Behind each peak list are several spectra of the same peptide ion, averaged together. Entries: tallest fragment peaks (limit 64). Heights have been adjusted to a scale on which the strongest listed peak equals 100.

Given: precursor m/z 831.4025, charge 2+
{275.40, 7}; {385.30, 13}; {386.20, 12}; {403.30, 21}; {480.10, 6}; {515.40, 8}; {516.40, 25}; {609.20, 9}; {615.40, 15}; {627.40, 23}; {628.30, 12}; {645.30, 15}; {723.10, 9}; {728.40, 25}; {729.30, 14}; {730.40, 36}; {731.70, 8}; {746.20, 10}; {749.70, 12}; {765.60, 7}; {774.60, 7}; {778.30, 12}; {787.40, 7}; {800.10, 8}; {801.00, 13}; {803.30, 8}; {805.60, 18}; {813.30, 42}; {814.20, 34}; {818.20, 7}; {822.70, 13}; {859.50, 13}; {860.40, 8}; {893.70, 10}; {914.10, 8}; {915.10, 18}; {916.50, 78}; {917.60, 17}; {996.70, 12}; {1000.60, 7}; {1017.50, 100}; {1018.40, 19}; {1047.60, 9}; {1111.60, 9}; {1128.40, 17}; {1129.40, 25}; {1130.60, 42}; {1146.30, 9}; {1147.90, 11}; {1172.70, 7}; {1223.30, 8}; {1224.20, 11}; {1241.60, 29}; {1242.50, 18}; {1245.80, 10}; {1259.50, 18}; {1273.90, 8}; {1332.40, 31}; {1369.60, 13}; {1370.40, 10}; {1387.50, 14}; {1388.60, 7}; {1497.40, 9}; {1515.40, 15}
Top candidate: NTNSDITGEDVLQQK
ID confidence: 99%
PTMs: none | Theoretical neutral mass: 1660.7904 Da | Matched intensity: 65% | Protein's organism: Schizosaccharomyces pombe
What each peak is: y2 = 275.40; y3-H2O = 385.30; y3 = 403.30; y4 = 516.40; y5 = 615.40; b6-H2O = 627.40; b6 = 645.30; b7-H2O = 728.40; y6 = 730.40; b7 = 746.20; y14-H2O++ = 765.60; y14++ = 774.60; b8 = 803.30; prec-H2O++ = 822.70; y7 = 859.50; y7 isotope = 860.40; y8 = 916.50; y8 isotope = 917.60; y9-NH3 = 1000.60; y9 = 1017.50; y9 isotope = 1018.40; b10 = 1047.60; b11-H2O = 1128.40; b11-NH3 = 1129.40; y10 = 1130.60; b11 = 1146.30; b12-H2O = 1241.60; y11 = 1245.80; b12 = 1259.50; y12 = 1332.40; b13-H2O = 1369.60; b13-H2O isotope = 1370.40; b13 = 1387.50; b13 isotope = 1388.60

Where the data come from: The sample was sourced from Schizosaccharomyces pombe. Fragmentation | CID. The fragment scans are low resolution (about ±0.5 m/z).